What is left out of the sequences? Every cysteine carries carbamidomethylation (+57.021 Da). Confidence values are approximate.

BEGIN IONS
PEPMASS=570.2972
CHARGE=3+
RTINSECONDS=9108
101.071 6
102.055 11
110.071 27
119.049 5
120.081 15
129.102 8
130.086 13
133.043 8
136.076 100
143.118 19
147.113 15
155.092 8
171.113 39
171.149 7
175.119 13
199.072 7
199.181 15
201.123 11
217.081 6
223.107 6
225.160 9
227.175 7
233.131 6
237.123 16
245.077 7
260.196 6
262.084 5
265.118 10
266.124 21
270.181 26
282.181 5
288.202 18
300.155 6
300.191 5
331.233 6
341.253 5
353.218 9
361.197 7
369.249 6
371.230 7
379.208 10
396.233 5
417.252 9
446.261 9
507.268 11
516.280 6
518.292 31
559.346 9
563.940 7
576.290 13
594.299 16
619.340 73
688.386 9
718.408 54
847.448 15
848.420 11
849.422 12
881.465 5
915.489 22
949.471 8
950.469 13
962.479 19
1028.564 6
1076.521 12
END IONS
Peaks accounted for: y_1 175.119; y_2 288.202; y_4 518.292; y_5 619.340; y_6 718.408; y_7 847.448; y_8 962.479; y_9 1076.521; b_2 171.113; b_3 270.181; b_4 369.249; a_2 143.118; a_4 341.253; VT internal 201.123; N(deam)E-CO internal 217.081; TY-CO internal 237.123; N(deam)E internal 245.077; TY internal 265.118; VVT-H2O internal 282.181; VVT internal 300.191; AVVT internal 371.230; Imm-E 102.055; Imm-Y 136.076
What it could be:
* VAVVTYNN(deam)EVTTEIR	95%
* VAVVTYN(deam)NEVTTEIR	5%
The peaks do not settle the modification site.
Modifications: deamidation on N8 | Elemental formula: C74H121N19O27 | Calculated monoisotopic mass: 1707.8679 Da | Explained intensity: 56% | Bond coverage: 11 of 14 | Protein: Collagen alpha-3(VI) chain (COL6A3, P12111) | Protein positions: 2445-2459

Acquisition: The origin of the sample is Homo sapiens. Conditions of this sample: fraction: 02. Proteins were proteolysed with trypsin. MS/MS fragmentation: HCD.